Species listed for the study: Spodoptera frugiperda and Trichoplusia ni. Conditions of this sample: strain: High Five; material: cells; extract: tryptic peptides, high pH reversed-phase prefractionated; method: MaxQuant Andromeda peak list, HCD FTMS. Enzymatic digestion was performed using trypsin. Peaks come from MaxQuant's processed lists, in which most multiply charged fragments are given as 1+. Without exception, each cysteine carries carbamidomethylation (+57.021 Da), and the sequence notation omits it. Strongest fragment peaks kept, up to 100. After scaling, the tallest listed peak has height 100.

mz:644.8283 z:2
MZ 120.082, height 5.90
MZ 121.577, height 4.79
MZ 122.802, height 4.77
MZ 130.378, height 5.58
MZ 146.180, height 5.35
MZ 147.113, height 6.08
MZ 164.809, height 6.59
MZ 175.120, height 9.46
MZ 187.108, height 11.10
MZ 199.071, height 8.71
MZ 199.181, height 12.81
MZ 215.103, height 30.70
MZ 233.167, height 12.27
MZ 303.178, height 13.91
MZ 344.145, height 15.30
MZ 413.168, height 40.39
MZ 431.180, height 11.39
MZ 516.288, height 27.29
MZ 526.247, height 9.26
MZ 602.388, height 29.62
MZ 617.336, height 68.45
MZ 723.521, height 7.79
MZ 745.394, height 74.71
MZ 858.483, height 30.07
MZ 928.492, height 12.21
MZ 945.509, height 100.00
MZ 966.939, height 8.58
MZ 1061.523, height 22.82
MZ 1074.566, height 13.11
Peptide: [Formyl]-SVESLQTNVQR
Probability: 90%
Monoisotopic mass: 1287.6419 Da
Share of listed intensity explained: 77%
Cleavages seen: 8 of 10
Protein: 60S ribosomal protein L13 (LOC113497028, A0A7E5VV98)
Protein positions: 105-115
Species: Trichoplusia ni
Order taken from the database: S1-V2, N8-V9
Annotation:
ion	m/z
y(1)	175.120
y(2)	303.178
y(4)	516.288
y(5)	617.336
y(6)	745.394
y(7)	858.483
y(8)	945.509
y(9)	1074.566
b(2)	215.103
b(3)	344.145
b(4)	431.180
y(8)-NH3	928.492
b(4)-H2O	413.168
b(5)-H2O	526.247
a(2)	187.108